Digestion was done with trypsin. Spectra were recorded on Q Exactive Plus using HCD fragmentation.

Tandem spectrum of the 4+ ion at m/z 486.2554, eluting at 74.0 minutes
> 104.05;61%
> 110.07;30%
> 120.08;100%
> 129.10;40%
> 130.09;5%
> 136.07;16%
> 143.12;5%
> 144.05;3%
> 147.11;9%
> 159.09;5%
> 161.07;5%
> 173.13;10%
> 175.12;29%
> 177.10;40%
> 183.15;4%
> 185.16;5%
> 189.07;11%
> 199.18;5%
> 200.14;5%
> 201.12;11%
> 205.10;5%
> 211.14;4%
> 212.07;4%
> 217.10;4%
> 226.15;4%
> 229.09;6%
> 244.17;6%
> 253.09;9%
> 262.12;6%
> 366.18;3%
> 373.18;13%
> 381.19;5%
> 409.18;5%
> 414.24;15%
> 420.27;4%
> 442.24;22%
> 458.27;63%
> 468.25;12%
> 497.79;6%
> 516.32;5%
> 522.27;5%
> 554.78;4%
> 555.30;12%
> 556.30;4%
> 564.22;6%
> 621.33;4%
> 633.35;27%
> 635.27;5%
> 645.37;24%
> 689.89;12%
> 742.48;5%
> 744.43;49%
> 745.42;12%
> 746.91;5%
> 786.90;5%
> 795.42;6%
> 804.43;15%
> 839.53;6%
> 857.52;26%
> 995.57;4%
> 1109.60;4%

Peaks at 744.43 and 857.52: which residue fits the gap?
Gap: 113.09 | Match: leucine or isoleucine (L/I) | Residue mass: 113.08

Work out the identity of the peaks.
175.12 y1+
516.32 y4+
645.37 y5+
744.43 y6+
857.52 y7+
497.79 y8++
1109.60 y9+
555.30 y9++
633.35 y11++
689.89 y12++
746.91 y13++
189.07 b2+
564.22 b5+
795.42 y14-NH3++
161.07 a2+
177.10 int(GF-CO)
205.10 int(GF)
229.09 int(NN)
253.09 int(DH)
262.12 int(FN)
366.18 int(DHL)
409.18 int(GVDH)
104.05 Imm-M
110.07 Imm-H
120.08 Imm-F

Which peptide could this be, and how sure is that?
MGFNNLGVDHLVENVKR
Confidence: 99%